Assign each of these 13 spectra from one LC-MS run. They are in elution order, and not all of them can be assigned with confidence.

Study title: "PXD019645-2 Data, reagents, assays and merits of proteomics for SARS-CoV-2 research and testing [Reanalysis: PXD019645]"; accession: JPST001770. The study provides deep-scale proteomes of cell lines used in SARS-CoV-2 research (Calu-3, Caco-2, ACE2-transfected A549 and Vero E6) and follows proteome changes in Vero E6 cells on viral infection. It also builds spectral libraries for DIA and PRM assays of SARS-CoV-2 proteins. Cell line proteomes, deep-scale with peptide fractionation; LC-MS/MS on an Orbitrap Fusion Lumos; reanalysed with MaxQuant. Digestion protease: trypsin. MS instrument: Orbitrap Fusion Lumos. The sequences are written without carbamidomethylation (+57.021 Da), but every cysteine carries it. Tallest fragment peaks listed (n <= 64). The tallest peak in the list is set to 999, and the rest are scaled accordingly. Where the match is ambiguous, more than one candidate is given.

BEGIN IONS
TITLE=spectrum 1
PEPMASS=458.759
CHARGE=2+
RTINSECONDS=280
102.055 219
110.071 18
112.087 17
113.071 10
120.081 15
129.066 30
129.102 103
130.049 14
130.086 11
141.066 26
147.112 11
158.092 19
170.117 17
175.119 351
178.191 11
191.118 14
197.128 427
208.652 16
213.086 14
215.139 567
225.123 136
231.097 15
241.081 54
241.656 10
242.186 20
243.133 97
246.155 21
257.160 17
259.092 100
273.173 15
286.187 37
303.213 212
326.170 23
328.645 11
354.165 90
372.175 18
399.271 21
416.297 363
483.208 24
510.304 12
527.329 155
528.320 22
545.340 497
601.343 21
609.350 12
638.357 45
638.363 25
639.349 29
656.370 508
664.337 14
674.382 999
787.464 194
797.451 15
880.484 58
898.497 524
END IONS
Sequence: ELEELKR (75%); else EIEELKR (10%); else ELEEIRK (10%)
Precursor neutral mass: 915.503 Da
Fragment assignments for the first candidate: {"674.38": "y5", "215.14": "a2", "656.37": "y5-18", "545.34": "y4", "416.30": "y3", "175.12": "y1", "102.06": "a1", "303.21": "y2", "787.46": "y6", "527.33": "y4-18", "225.12": "b2-18", "259.09": "internal EE", "243.13": "b2", "354.17": "b3-18", "241.08": "internal EE-18", "286.19": "y2-17", "483.21": "b4-18", "399.27": "y3-17", "242.19": "internal LK", "158.09": "y1-17", "372.18": "b3", "112.09": "immonium R-17", "273.17": "y4^2+", "231.10": "internal EE-28"}

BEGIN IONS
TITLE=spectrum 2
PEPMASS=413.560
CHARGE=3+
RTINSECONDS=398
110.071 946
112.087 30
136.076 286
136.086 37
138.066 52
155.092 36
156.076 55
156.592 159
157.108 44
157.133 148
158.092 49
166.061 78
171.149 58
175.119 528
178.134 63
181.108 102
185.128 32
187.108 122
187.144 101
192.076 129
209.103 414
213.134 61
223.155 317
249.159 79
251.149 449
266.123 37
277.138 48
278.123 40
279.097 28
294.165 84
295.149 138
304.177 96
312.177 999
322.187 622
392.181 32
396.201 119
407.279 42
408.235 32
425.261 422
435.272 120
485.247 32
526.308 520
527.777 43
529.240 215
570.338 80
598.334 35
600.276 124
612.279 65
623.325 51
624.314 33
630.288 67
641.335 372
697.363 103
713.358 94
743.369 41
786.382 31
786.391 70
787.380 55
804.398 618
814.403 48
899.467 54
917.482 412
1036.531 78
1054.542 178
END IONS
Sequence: LAHLYDTLHR (99%)
Molecular formula: C56H87N17O15
Precursor neutral mass: 1237.658 Da
Fragment assignments: {"312.18": "y2", "110.07": "immonium H", "322.19": "b3", "804.40": "y6", "175.12": "y1", "526.31": "y4", "251.15": "internal HL", "425.26": "y3", "209.10": "internal AH", "917.48": "y7", "641.34": "y5", "223.16": "internal HL-28", "136.08": "immonium Y", "529.24": "internal HLYD", "1054.54": "y8", "156.59": "y2^2+", "157.13": "a2", "295.15": "y2-17", "435.27": "b4", "181.11": "internal AH-28", "304.18": "b3-18", "713.36": "b6", "294.17": "y2-18", "570.34": "a5", "1036.53": "y8-18", "786.39": "y6-18", "213.13": "y3^2+", "899.47": "y7-18", "623.33": "y5-18", "158.09": "y1-17", "814.40": "b7", "157.11": "y1-18", "527.78": "y8^2+", "407.28": "a4", "598.33": "b5", "624.31": "y5-17", "185.13": "b2", "485.25": "internal AHLY", "408.24": "y3-17", "392.18": "internal LYD", "112.09": "immonium R-17", "279.10": "internal YD"}

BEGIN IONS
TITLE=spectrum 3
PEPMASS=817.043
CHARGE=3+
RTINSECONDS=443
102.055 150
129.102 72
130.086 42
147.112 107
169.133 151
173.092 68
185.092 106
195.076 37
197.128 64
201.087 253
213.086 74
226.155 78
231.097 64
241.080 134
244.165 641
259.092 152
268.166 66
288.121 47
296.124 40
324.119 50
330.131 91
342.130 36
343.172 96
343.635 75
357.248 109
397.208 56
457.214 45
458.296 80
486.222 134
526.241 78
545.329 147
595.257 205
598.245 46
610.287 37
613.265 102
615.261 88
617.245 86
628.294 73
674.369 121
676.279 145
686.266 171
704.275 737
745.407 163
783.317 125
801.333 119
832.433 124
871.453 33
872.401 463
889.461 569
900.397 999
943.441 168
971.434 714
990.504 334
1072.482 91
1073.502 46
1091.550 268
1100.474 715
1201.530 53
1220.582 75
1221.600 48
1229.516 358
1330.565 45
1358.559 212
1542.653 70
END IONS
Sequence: RADNCSPVAEEETTGSAESTLPK (99%)
Molecular formula: C98H161N29O42S
Precursor neutral mass: 2448.107 Da
Fragment assignments: {"900.40": "b8", "704.28": "b6", "1100.47": "b10", "971.43": "b9", "244.17": "y2", "889.46": "y9", "872.40": "a8", "1229.52": "b11", "990.50": "y10", "1091.55": "y11", "201.09": "internal AE", "1358.56": "b12", "686.27": "b6-18", "943.44": "a9", "745.41": "y7", "259.09": "internal EE", "169.13": "internal PV-28", "102.06": "immonium E", "545.33": "y5", "676.28": "a6", "241.08": "internal EE-18", "486.22": "b9^2+", "783.32": "b7-18", "832.43": "y8", "674.37": "y6", "801.33": "b7", "357.25": "y3", "147.11": "y1", "185.09": "internal SP", "343.17": "b3", "1072.48": "a10", "330.13": "internal AEE", "615.26": "b11^2+", "617.25": "b5", "458.30": "y4", "226.16": "y2-18", "343.64": "b6-18^2+", "213.09": "internal ET-18", "129.10": "y1-18", "1542.65": "b14-18", "173.09": "internal AE-28", "268.17": "internal PVA", "231.10": "internal ET", "197.13": "internal PV", "397.21": "internal PVAE", "1201.53": "a11", "457.21": "b4", "1330.57": "a12", "130.09": "y1-17", "871.45": "y9-18"}

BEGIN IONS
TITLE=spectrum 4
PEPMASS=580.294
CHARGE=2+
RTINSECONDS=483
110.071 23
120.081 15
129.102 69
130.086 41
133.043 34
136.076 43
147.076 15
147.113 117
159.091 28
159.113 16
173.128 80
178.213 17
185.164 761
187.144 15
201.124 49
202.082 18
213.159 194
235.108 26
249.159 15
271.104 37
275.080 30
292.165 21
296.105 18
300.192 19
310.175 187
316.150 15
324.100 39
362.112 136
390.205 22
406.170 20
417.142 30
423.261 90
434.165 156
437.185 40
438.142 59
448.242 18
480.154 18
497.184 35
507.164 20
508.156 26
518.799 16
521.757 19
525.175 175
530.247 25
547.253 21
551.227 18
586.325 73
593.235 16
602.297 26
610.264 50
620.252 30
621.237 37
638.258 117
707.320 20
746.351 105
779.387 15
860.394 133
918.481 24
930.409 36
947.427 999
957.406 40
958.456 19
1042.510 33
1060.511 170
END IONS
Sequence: VLSNCYIYK (99%)
Molecular formula: C53H82N12O15S
Precursor neutral mass: 1158.573 Da
Fragment assignments: {"947.43": "y7", "185.16": "a2", "213.16": "b2", "310.18": "y2", "525.18": "internal SNCY", "1060.51": "y8", "362.11": "internal SNC", "860.39": "y6", "147.11": "y1", "746.35": "y5", "423.26": "y3", "173.13": "internal LS-28", "586.33": "y4", "129.10": "y1-18", "438.14": "internal NCY", "201.12": "internal LS", "136.08": "immonium Y", "130.09": "y1-17", "437.19": "internal CYI", "324.10": "internal CY", "930.41": "y7-17", "133.04": "immonium C(cam)", "1042.51": "y8-18", "275.08": "internal NC", "292.17": "y2-18", "300.19": "b3", "521.76": "y8-18^2+", "296.11": "internal CY-28", "551.23": "internal NCYI", "202.08": "internal SN"}

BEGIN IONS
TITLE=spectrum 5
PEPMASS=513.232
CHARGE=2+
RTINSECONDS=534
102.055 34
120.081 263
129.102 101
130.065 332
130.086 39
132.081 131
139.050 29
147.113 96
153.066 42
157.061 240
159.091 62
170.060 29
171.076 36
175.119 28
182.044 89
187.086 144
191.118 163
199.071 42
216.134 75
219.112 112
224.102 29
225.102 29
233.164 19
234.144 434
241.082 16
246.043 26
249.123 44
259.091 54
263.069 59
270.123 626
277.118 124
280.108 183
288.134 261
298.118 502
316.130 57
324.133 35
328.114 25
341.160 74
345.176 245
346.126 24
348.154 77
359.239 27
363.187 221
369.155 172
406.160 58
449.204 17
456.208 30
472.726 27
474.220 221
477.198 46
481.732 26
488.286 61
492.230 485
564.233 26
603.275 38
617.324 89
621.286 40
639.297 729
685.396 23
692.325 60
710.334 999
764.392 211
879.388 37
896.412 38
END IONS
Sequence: EWAFEESK (99%)
Molecular formula: C47H64N10O16
Precursor neutral mass: 1024.449 Da
Fragment assignments: {"710.33": "y6", "639.30": "y5", "298.12": "b2-18", "492.23": "y4", "234.14": "y2", "120.08": "immonium F", "288.13": "a2", "345.18": "y3-18", "474.22": "y4-18", "363.19": "y3", "369.16": "b3-18", "191.12": "internal AF-28", "277.12": "internal FE", "219.11": "internal AF", "129.10": "y1-18", "147.11": "y1", "348.15": "internal AFE", "216.13": "y2-18", "159.09": "immonium W", "692.33": "y6-18", "406.16": "internal FEE", "316.13": "b2", "259.09": "internal EE", "477.20": "internal AFEE", "249.12": "internal FE-28", "621.29": "y5-18", "130.09": "y1-17", "896.41": "y7", "879.39": "y7-17", "102.06": "a1", "328.11": "internal EES-18", "346.13": "internal EES", "241.08": "internal EE-18"}

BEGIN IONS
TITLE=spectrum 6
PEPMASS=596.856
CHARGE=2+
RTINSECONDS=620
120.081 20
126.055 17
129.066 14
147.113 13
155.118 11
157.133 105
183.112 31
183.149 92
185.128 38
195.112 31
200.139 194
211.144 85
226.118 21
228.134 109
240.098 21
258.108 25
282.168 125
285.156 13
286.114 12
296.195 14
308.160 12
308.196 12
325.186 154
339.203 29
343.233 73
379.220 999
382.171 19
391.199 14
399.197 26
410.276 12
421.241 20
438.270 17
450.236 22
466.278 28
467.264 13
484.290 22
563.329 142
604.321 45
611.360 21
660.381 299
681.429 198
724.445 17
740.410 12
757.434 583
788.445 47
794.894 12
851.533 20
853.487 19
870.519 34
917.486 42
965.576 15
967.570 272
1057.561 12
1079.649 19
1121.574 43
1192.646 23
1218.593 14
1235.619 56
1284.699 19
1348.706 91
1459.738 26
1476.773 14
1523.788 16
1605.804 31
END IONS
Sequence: LNNGIPQIPVK (90%)
Molecular formula: C54H93N15O15
Precursor neutral mass: 1191.697 Da
Fragment assignments: {"681.43": "y6", "200.14": "a2", "228.13": "b2", "343.23": "y3", "399.20": "b4", "851.53": "y8", "382.17": "b4-17", "965.58": "y9", "147.11": "y1"}

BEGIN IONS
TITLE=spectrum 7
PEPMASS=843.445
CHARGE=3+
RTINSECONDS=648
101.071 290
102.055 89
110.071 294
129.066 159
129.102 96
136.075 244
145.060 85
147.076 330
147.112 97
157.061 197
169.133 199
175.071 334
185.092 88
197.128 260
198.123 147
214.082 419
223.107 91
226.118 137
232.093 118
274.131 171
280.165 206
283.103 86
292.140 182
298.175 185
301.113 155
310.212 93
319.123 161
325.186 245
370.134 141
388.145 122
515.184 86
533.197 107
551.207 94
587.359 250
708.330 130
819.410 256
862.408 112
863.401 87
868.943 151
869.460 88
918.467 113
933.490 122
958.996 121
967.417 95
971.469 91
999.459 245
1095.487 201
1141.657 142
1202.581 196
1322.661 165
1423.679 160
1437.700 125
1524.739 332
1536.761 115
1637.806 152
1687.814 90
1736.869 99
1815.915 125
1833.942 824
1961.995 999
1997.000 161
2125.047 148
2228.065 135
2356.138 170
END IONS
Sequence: GPHPGTSDLHISSTPAATTLPVMIK (90%)
Molecular formula: C111H182N30O35S
Precursor neutral mass: 2527.313 Da
Fragment assignments: {"110.07": "immonium H", "587.36": "y5", "999.46": "b10", "292.14": "b3", "274.13": "b6^2+", "1141.66": "y11", "862.41": "b9", "147.11": "y1", "129.10": "y1-18", "971.47": "b20^2+"}

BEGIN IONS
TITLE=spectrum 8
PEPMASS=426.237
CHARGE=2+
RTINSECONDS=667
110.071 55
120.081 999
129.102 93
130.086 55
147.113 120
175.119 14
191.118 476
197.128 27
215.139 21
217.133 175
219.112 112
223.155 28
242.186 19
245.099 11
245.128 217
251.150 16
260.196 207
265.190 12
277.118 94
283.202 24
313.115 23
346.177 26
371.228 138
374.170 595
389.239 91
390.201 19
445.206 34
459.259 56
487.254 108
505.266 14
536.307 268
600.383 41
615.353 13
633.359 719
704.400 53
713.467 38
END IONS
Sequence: FAPFEIK (99%)
Molecular formula: C43H62N8O10
Precursor neutral mass: 850.459 Da
Fragment assignments: {"120.08": "immonium F", "633.36": "y5", "374.17": "internal PFE", "191.12": "a2", "536.31": "y4", "245.13": "internal PF", "260.20": "y2", "217.13": "internal PF-28", "371.23": "y3-18", "147.11": "y1", "219.11": "b2", "487.25": "internal PFEI", "277.12": "internal FE", "129.10": "y1-18", "389.24": "y3", "130.09": "y1-17", "704.40": "y6", "445.21": "internal APFE", "390.20": "internal FEI", "242.19": "y2-18", "615.35": "y5-18"}

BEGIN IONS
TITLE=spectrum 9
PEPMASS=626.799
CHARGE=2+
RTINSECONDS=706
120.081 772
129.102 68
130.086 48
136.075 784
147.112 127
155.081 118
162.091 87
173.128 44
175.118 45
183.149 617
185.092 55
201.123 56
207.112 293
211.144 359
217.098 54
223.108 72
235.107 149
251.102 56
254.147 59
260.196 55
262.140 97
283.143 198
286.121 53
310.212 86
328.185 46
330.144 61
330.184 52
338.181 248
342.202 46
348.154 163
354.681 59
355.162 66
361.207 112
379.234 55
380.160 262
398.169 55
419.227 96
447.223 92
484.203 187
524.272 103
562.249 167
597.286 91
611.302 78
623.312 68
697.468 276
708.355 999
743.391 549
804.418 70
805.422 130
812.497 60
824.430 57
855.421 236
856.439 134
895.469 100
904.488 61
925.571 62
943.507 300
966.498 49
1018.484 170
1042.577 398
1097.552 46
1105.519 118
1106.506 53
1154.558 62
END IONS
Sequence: FSYFPSYVDK (99%)
Molecular formula: C62H81N11O17
Precursor neutral mass: 1251.583 Da
Fragment assignments: {"708.36": "y6", "136.08": "immonium Y", "120.08": "immonium F", "207.11": "a2", "380.16": "b3-18", "855.42": "y7", "1018.48": "y8", "562.25": "internal PSYVD", "348.15": "internal PSY", "235.11": "b2", "147.11": "y1", "1105.52": "y9", "361.21": "y3", "524.27": "y4", "262.14": "y2", "447.22": "internal PSYV", "611.30": "y5", "223.11": "internal SY-28", "129.10": "y1-18", "330.14": "internal PSY-18", "354.68": "y6^2+", "251.10": "internal SY", "398.17": "b3", "185.09": "internal PS", "217.10": "b2-18", "130.09": "y1-17"}

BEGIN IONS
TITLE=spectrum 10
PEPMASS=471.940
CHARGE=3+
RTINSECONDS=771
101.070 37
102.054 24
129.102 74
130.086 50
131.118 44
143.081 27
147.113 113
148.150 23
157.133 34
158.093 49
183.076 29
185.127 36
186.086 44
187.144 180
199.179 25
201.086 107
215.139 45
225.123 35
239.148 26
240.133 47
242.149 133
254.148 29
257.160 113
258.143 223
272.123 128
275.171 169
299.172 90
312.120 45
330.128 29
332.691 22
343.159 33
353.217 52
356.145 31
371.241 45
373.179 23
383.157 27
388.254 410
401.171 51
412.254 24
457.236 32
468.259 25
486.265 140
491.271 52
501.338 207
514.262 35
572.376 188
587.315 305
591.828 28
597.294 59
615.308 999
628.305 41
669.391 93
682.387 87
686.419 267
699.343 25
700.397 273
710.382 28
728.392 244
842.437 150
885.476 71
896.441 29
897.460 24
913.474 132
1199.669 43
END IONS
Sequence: TLRDEINAILQK (99%)
Molecular formula: C61H108N18O20
Precursor neutral mass: 1412.798 Da
Fragment assignments: {"615.31": "b5", "388.25": "y3", "587.32": "a5", "700.40": "a6", "686.42": "y6", "728.39": "b6", "258.14": "y2-17", "501.34": "y4", "572.38": "y5", "187.14": "a2", "275.17": "y2", "842.44": "b7", "486.27": "b4", "242.15": "internal LQ", "913.47": "b8", "257.16": "y2-18", "147.11": "y1", "669.39": "y6-17", "299.17": "internal INA", "129.10": "y1-18", "885.48": "a8", "597.29": "b5-18", "130.09": "y1-17", "158.09": "internal NA-28", "215.14": "b2", "371.24": "b3", "186.09": "internal NA", "1199.67": "y10", "101.07": "immonium Q", "185.13": "internal AI", "514.26": "internal LRDE", "157.13": "internal AI-28", "457.24": "b8^2+", "896.44": "b8-17", "591.83": "y10-17^2+", "710.38": "b6-18", "468.26": "b4-18", "412.25": "internal INAI", "102.05": "immonium E"}

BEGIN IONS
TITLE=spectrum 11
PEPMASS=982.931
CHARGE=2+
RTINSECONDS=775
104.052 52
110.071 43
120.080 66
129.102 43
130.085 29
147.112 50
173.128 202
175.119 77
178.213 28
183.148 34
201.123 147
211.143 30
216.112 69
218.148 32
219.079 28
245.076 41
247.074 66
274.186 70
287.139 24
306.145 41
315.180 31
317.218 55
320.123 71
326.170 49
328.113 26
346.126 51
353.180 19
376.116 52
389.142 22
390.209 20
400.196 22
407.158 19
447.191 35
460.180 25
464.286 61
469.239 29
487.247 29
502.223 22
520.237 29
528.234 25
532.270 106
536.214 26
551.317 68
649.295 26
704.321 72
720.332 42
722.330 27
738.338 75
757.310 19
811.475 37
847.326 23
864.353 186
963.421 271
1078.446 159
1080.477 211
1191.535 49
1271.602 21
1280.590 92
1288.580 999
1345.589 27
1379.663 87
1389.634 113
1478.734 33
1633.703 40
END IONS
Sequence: SLMDETPLDVCGDEEVR (99%)
Molecular formula: C79H129N21O33S2
Precursor neutral mass: 1963.847 Da
Fragment assignments: {"1288.58": "y11", "963.42": "y8", "173.13": "a2", "864.35": "y7", "1078.45": "y9", "201.12": "b2", "1389.63": "y12", "532.27": "y4", "175.12": "y1", "704.32": "y6", "274.19": "y2", "247.07": "internal MD", "104.05": "immonium M", "376.12": "internal MDE", "346.13": "internal DET", "326.17": "internal PLD", "1191.54": "y10", "245.08": "internal DE", "1633.70": "y14", "447.19": "b4", "183.15": "internal PL-28", "211.14": "internal PL", "219.08": "internal MD-28", "328.11": "internal DET-18", "847.33": "y7-17"}

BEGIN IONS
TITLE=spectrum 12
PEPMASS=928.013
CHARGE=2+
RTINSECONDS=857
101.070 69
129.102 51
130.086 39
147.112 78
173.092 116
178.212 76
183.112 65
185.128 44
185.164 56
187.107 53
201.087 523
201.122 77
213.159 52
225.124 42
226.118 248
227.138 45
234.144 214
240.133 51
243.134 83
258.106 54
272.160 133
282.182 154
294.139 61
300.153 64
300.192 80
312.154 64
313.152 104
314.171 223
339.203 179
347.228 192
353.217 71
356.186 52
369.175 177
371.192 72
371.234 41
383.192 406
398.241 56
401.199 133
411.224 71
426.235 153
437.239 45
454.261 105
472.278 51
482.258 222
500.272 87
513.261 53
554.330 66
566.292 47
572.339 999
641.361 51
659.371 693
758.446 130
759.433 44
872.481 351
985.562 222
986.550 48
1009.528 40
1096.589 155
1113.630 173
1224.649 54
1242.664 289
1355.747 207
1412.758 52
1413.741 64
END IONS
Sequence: AELSVLEQLNVSPQISK (99%)
Molecular formula: C81H139N21O28
Precursor neutral mass: 1854.011 Da
Fragment assignments: {"572.34": "y5", "659.37": "y6", "201.09": "b2", "383.19": "b4-18", "872.48": "y8", "1242.66": "y11", "226.12": "internal PQ", "314.17": "b3", "985.56": "y9", "482.26": "b5-18", "234.14": "y2", "1355.75": "y12", "347.23": "y3", "339.20": "internal PQI", "1113.63": "y10", "1096.59": "y10-17", "282.18": "internal LSV-18", "426.24": "internal SPQI", "401.20": "b4", "758.45": "y7", "173.09": "a2", "313.15": "internal SPQ", "500.27": "b5", "243.13": "internal EL", "300.19": "internal LSV", "147.11": "y1", "201.12": "internal LS", "371.19": "internal LEQ", "101.07": "immonium Q", "554.33": "y5-18", "183.11": "internal LS-18", "185.16": "internal VL-28", "258.11": "internal EQ", "1224.65": "y11-18", "187.11": "internal SV", "213.16": "internal VL", "129.10": "y1-18", "641.36": "y6-18", "472.28": "a5", "225.12": "internal EL-18", "130.09": "y1-17"}

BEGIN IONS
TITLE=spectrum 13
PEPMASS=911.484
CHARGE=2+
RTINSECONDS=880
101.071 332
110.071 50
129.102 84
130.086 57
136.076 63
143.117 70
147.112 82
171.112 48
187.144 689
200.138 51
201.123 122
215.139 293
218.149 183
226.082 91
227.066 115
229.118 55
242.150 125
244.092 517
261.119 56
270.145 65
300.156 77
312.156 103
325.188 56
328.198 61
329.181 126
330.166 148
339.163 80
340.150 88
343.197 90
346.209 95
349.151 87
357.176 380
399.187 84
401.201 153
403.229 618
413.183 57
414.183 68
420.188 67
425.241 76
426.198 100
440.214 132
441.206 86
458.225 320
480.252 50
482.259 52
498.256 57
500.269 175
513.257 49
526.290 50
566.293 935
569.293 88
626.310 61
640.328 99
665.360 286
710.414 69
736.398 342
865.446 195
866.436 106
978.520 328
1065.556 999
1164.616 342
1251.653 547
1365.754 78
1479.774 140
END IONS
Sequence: TLQDLSVSLEAVYGQAK (99%)
Molecular formula: C80H132N20O28
Precursor neutral mass: 1820.953 Da
Fragment assignments: {"1065.56": "y10", "566.29": "y5", "187.14": "a2", "403.23": "y4", "1251.65": "y12", "244.09": "internal QD", "357.18": "internal LQD", "1164.62": "y11", "736.40": "y7", "101.07": "immonium Q", "978.52": "y9", "458.23": "b4", "215.14": "b2", "665.36": "y6", "865.45": "y8", "218.15": "y2", "401.20": "internal SLEA", "330.17": "internal SLE", "1479.77": "y14", "440.21": "b4-18", "329.18": "y3-17", "242.15": "internal LQ", "201.12": "y2-17", "312.16": "internal SLE-18", "640.33": "b6-18", "346.21": "y3", "343.20": "b3", "349.15": "internal YGQ", "129.10": "y1-18", "147.11": "y1", "300.16": "internal EAV", "143.12": "internal AV-28", "420.19": "internal YGQA", "136.08": "immonium Y", "328.20": "y3-18", "130.09": "y1-17", "325.19": "b3-18", "229.12": "internal DL", "200.14": "y2-18", "171.11": "internal AV"}